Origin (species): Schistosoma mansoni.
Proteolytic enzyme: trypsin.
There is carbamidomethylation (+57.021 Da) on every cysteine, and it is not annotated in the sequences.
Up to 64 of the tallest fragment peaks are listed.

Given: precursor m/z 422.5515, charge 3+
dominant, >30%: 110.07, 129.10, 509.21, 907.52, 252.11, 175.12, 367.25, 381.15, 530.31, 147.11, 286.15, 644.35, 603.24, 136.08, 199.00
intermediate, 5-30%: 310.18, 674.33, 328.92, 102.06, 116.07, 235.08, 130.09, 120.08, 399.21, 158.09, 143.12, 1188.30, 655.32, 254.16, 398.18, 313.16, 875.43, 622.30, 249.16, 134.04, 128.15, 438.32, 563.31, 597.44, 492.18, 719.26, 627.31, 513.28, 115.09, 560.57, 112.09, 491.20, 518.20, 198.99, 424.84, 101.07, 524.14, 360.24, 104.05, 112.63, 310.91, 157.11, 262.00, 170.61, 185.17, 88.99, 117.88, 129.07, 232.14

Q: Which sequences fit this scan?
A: NHEQINNLQR (confident, 99%)

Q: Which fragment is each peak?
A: 101.07 (imm(Q)), 102.06 (imm(E)), 110.07 (imm(H)), 112.09 (imm(R-NH3)), 157.11 (y(1)-H2O), 158.09 (y(1)-NH3), 175.12 (y(1)), 235.08 (b(2)-NH3), 252.11 (b(2)), 286.15 (y(2)-NH3), 381.15 (b(3)), 491.20 (b(4)-H2O), 492.18 (b(4)-NH3), 509.21 (b(4)), 513.28 (y(4)-NH3), 530.31 (y(4)), 622.30 (b(5)), 644.35 (y(5))

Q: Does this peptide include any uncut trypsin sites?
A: No site was missed.

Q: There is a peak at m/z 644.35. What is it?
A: m/z 644.35 is due to y(5), that is, the last 5 residues (NNLQR), charge 1+.

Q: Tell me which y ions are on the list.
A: y1, y4 and y5.

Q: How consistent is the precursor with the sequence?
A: Referenced to the computed m/z of 422.5497, the error is +4.3 ppm.